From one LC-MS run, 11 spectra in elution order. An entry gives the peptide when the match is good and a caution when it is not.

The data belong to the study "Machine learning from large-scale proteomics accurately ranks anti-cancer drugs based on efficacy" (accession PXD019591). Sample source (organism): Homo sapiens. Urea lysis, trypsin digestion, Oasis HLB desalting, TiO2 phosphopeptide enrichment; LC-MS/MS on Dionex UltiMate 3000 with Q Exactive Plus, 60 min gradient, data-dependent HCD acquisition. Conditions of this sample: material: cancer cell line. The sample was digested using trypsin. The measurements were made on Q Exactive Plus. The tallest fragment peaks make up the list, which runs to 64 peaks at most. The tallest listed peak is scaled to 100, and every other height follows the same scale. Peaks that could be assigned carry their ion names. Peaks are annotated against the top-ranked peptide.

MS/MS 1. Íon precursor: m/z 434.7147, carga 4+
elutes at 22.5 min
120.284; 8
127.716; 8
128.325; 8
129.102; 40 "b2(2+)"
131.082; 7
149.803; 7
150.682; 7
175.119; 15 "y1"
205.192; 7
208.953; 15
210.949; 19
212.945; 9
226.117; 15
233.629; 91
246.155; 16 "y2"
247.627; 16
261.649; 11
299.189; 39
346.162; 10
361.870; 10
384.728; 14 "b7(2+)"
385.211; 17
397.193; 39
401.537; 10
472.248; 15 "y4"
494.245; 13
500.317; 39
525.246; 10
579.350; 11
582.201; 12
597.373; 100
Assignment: KKEPAITSQNS[Phospho]PEAR 80%; KKEPAITS[Phospho]QNSPEAR 10%; something else 10%

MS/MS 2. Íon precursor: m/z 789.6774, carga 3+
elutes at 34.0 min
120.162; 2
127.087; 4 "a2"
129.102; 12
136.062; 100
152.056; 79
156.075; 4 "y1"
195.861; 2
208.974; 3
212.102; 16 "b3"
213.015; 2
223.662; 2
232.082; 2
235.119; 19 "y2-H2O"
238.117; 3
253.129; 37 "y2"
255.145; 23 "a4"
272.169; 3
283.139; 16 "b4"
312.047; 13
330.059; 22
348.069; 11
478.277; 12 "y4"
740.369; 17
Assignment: GPGAPAS[Phospho]PSASHPQGLDTT[Phospho]PKPH 25%; GPGAPASPSAS[Phospho]HPQGLDTT[Phospho]PKPH 5%; GPGAPAS[Phospho]PSAS[Phospho]HPQGLDTTPKPH 5%; GPGAPASPS[Phospho]ASHPQGLDTT[Phospho]PKPH 5%; something else 60%

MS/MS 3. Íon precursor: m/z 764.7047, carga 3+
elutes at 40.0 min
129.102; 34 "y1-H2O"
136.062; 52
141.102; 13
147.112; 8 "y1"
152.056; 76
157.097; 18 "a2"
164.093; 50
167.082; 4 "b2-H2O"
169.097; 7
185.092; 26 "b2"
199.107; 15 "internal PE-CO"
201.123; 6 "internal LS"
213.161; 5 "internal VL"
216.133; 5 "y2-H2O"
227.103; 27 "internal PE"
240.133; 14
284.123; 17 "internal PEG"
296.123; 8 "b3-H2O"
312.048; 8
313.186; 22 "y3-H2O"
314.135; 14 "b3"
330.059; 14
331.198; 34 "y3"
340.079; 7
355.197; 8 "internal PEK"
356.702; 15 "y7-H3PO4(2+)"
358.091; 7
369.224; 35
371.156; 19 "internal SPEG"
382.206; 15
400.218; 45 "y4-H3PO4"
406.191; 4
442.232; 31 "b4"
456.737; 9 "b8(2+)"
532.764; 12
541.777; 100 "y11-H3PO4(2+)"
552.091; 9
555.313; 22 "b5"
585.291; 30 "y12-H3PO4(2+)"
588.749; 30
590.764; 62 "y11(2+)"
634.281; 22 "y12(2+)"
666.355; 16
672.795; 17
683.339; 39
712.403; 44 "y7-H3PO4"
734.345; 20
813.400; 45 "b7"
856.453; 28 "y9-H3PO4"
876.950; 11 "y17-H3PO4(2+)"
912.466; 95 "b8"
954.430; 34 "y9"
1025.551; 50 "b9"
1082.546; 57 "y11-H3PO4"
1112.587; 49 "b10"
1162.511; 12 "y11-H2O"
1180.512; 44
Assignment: SPEKIEEVLSPEGSPSKS[Phospho]PSK 80%; SPEKIEEVLSPEGSPSKSPS[Phospho]K 15%

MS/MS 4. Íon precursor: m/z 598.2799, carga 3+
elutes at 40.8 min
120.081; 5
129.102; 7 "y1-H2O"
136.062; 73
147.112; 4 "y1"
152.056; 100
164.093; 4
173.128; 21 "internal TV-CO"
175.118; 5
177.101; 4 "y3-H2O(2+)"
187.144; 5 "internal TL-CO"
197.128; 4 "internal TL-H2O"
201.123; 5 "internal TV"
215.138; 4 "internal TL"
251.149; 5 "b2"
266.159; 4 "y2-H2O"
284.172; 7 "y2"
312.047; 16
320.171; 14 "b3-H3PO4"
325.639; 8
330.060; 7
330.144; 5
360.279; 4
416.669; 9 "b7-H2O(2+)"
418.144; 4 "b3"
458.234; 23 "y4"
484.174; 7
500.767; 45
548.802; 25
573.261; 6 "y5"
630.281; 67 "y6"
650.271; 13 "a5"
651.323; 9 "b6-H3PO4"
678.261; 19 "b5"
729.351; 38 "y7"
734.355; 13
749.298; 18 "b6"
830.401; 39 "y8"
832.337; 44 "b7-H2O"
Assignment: HLS[Phospho]PYATLTVGDSSHK 95%
PTMs: phosphorylation on S3 | Elemental formula: C75H118N21O28P | Theoretical neutral mass: 1791.8193 Da

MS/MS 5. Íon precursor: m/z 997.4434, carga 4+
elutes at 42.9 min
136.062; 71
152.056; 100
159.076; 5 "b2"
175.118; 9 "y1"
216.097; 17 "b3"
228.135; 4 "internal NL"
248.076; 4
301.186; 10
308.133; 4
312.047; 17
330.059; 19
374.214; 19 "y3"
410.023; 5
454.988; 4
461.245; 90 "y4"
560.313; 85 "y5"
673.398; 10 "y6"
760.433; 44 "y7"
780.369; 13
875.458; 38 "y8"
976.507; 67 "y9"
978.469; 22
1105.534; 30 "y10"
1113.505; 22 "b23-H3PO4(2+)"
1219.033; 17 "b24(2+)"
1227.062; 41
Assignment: TGGIGDSRPPS[Phospho]FHPHAGGGSQENLDNDTETDSLVSAQR 30%; TGGIGDS[Phospho]RPPSFHPHAGGGSQENLDNDTETDSLVSAQR 30%; TGGIGDSRPPSFHPHAGGGS[Phospho]QENLDNDTETDSLVSAQR 25%

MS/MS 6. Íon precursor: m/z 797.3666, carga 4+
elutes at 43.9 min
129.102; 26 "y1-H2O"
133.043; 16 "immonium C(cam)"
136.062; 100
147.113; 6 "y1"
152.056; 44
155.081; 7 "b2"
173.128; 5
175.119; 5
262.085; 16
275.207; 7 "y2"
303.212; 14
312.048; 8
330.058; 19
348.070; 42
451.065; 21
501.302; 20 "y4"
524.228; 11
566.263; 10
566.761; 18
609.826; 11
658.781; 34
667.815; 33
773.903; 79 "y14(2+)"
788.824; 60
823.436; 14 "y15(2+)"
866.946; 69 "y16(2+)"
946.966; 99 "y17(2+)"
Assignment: GPLNS[Phospho]ESSNQSLC[Carbamidomethyl]SVGSLSDKEVETPEKK 30%; GPLNSES[Phospho]SNQSLC[Carbamidomethyl]SVGSLSDKEVETPEKK 25%; GPLNSESS[Phospho]NQSLC[Carbamidomethyl]SVGSLSDKEVETPEKK 20%; GPLNSESSNQS[Phospho]LC[Carbamidomethyl]SVGSLSDKEVETPEKK 15%

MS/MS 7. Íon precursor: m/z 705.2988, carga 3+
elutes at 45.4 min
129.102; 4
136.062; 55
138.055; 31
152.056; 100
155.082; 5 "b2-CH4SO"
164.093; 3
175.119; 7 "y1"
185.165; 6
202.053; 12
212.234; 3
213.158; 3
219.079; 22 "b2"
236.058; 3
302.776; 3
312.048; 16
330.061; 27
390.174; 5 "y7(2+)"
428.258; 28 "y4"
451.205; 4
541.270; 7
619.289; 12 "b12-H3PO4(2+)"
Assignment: AM[Oxidation]VS[Phospho]PFHSPPSTPSS[Phospho]PGVR 25%; AM[Oxidation]VSPFHS[Phospho]PPSTPSS[Phospho]PGVR 15%; something else 60%

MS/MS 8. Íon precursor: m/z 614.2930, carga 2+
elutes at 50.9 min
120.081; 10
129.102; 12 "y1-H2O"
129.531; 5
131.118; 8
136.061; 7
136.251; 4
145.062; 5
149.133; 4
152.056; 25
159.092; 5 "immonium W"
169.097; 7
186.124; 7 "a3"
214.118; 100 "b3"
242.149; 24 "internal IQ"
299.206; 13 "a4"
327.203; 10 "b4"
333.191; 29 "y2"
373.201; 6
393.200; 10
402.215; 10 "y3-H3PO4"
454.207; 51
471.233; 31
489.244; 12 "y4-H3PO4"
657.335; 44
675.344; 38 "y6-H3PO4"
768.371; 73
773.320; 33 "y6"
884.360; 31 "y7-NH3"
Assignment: GGVIQSVSS[Phospho]WK 90%; GGVIQSVS[Phospho]SWK 10%
PTMs: phosphorylation on S9 | Elemental formula: C51H83N14O19P | Theoretical neutral mass: 1226.5697 Da

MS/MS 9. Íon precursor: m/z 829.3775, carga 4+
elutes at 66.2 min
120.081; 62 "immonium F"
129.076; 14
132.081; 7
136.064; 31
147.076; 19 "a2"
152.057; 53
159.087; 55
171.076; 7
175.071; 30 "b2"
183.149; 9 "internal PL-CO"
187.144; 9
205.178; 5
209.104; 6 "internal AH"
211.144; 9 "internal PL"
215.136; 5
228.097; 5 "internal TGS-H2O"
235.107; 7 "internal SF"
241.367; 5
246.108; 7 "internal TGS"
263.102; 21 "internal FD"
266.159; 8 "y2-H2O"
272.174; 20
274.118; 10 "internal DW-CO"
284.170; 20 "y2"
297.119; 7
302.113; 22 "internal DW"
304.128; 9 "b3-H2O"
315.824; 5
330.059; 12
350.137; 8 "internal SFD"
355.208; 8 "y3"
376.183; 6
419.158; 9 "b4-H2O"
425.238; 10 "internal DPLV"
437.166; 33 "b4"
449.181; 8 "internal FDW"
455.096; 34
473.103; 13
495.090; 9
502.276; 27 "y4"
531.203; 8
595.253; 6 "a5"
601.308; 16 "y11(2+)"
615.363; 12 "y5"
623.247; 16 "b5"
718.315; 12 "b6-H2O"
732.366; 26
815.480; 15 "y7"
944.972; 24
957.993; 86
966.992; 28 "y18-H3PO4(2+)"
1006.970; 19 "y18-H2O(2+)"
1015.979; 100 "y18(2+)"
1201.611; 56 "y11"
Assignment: SSFDWLTGSSTDPLVDHTS[Phospho]PSSDSLLFAHK 80%; SSFDWLTGSSTDPLVDHT[Phospho]SPSSDSLLFAHK 10%

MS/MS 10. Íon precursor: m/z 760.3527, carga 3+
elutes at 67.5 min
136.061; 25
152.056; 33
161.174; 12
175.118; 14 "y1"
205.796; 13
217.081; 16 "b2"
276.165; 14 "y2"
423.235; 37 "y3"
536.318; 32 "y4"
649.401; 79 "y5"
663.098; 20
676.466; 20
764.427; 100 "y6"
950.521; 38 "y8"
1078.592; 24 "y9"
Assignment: DTSSS[Phospho]PTTGSTVQSVDLIFTR 40%; DTS[Phospho]SSPTTGSTVQSVDLIFTR 10%; DTSS[Phospho]SPTTGSTVQSVDLIFTR 10%; DTSSSPTTGS[Phospho]TVQSVDLIFTR 10%; something else 30%

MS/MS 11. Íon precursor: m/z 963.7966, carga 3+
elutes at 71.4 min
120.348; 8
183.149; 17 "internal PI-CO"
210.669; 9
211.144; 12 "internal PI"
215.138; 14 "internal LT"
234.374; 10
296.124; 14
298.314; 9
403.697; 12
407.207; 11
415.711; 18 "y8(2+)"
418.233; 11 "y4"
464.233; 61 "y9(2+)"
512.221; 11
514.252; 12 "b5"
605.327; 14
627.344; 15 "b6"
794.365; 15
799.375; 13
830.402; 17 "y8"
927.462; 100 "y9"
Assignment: EAEALLQSM[Oxidation]GLTPES[Phospho]PIVPPPMSPSSK 30%; EAEALLQSM[Oxidation]GLT[Phospho]PESPIVPPPMSPSSK 20%; EAEALLQS[Phospho]M[Oxidation]GLTPESPIVPPPMSPSSK 5%; something else 45%